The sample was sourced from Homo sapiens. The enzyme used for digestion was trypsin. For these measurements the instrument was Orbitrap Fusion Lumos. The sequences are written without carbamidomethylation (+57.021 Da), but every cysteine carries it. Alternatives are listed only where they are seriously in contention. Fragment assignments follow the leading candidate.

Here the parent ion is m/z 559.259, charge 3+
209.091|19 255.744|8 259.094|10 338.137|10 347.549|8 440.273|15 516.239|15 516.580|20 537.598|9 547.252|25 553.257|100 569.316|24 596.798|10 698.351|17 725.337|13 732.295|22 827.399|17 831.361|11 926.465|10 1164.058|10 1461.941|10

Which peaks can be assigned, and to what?
| m/z | ion |
|---|---|
| 209.09 | b2-H2O |
| 338.14 | b3-H2O |
| 440.27 | y3 |
| 553.26 | parent-H2O^3 |
| 569.32 | y4 |
| 698.35 | y5 |
| 725.34 | y11^2 |
| 732.30 | b6-H2O |
| 827.40 | y6 |
| 831.36 | b7-H2O |
| 926.47 | y7 |

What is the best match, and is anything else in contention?
1) EPEEHQVEEEHRK (near certain, 99%)

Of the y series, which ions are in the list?
y3, y4, y5, y6, y7 and y11.

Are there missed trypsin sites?
1, on the C-terminal side of R12.

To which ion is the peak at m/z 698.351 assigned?
What appears at m/z 698.351 is y5, namely the last 5 residues (EEHRK), charge 1+.

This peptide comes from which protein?
Golgi integral membrane protein 4 (GOLIM4, O00461), residues 329 to 341.